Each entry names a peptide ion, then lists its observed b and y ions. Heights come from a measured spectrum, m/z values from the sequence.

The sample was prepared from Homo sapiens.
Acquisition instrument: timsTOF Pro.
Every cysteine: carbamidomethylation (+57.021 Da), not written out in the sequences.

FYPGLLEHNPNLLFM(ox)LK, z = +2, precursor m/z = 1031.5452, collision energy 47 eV
311.139 (45) = b2
408.192 (93) = b3
554.301 (34) = y4
578.297 (85) = b5
667.385 (43) = y5
991.565 (84) = y8
1071.526 (100) = b9

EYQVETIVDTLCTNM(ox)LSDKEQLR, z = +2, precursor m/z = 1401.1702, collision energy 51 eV
421.172 (24) = b3
545.304 (52) = y4
649.283 (100) = b5
673.399 (49) = y5
750.330 (35) = b6
788.426 (26) = y6
863.415 (19) = b7
875.458 (27) = y7
1077.510 (17) = b9
1135.578 (26) = y9
1249.620 (14) = y10

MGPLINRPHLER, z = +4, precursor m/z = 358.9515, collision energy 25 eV
404.233 (100) = y6^2
417.246 (30) = y3
461.254 (83) = y7^2
517.796 (66) = y8^2
554.305 (56) = y4
574.338 (50) = y9^2
651.357 (56) = y5
651.375 (28) = y11^2